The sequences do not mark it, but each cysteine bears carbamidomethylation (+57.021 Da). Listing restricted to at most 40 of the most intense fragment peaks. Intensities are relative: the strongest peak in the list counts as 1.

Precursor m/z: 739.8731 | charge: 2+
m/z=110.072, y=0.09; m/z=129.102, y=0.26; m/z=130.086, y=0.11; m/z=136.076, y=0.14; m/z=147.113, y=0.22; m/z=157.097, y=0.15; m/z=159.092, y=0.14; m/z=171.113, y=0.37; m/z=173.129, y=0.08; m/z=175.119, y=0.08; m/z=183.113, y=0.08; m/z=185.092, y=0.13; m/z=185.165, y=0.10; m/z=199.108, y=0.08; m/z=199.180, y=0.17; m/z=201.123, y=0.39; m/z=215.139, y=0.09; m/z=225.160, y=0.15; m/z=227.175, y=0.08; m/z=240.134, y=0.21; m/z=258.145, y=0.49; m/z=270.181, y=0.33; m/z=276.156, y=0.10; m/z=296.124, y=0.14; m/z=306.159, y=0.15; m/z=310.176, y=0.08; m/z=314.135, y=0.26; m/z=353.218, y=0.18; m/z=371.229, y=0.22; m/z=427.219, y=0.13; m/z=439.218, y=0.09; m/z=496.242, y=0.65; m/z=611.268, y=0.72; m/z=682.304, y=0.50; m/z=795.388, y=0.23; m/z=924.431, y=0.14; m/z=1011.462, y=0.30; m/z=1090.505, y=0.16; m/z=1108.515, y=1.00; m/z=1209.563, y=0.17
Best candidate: LGVTPSEIADGYEK
Estimated confidence: 0.99
Explained intensity: 86%
Backbone bonds with an ion: 12 of 13
From protein: T-complex protein 1 subunit theta (LOC118276309, A0A2H1VHH7)
Protein positions: 121-134
Residues the ladder does not order: L1-G2
Peak assignments: y1-H2O = 129.102, y1-NH3 = 130.086, Imm-Y = 136.076, y1 = 147.113, internal-GV = 157.097, b2 = 171.113, internal-VT-CO = 173.129, internal-VT-H2O = 183.113, internal-PS = 185.092, internal-TP = 199.108, internal-VT = 201.123, y2-H2O = 258.145, b3 = 270.181, y2 = 276.156, internal-PSE-H2O = 296.124, internal-PSE = 314.135, b4-H2O = 353.218, b4 = 371.229, internal-PSEI = 427.219, y3 = 439.218, y4 = 496.242, y5 = 611.268, y6 = 682.304, y7 = 795.388, y8 = 924.431, y9 = 1011.462, y10-H2O = 1090.505, y10 = 1108.515, y11 = 1209.563

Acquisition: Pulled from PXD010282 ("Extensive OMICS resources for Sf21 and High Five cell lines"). Species listed for the study: Spodoptera frugiperda and Trichoplusia ni. The peptides come from proteins digested with trypsin. Fragment m/z values are singly charged equivalents where a charge could be assigned, and as recorded otherwise.